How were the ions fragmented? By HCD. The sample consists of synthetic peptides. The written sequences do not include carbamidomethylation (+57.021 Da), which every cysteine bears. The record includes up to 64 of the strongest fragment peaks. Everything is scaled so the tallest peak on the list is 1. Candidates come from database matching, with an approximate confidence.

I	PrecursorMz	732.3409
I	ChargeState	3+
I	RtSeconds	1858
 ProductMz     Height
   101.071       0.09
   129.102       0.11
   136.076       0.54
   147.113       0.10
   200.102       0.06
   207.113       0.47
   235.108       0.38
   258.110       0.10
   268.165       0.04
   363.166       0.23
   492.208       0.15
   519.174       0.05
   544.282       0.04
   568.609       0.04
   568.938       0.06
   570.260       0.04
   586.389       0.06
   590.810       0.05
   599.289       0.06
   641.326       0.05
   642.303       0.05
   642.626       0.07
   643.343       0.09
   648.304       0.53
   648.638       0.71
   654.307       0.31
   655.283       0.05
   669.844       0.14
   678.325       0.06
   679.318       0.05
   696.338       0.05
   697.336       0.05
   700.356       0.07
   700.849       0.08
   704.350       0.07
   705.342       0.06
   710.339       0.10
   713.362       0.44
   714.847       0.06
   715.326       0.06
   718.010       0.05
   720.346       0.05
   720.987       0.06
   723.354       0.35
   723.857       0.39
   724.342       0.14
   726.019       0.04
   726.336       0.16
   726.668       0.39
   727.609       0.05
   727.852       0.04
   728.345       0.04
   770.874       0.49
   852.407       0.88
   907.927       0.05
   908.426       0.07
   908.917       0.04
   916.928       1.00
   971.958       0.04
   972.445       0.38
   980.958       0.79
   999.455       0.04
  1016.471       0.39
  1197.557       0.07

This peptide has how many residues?
18 residues long.

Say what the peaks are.
m/z 101.071: immonium Q
m/z 129.102: y1-H2O
m/z 136.076: immonium Y
m/z 147.113: y1
m/z 200.102: int(AQ)
m/z 207.113: a2
m/z 235.108: b2
m/z 258.110: int(QE)
m/z 363.166: b3
m/z 492.208: b4
m/z 586.389: y5
m/z 590.810: y9^2+
m/z 654.307: y16^3+
m/z 669.844: y11^2+
m/z 704.350: y12-H2O^2+
m/z 713.362: y12^2+
m/z 726.336: p-H2O^3+
m/z 726.668: p-NH3^3+
m/z 770.874: y13^2+
m/z 852.407: y14^2+
m/z 907.927: y15-H2O^2+
m/z 908.426: y15-H2O^2+ iso1
m/z 916.928: y15^2+
m/z 971.958: y16-H2O^2+
m/z 972.445: y16-NH3^2+
m/z 980.958: y16^2+
m/z 1016.471: y17^2+

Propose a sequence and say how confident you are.
  YAQEYDSGTYRCDVQLVK: very high, 99%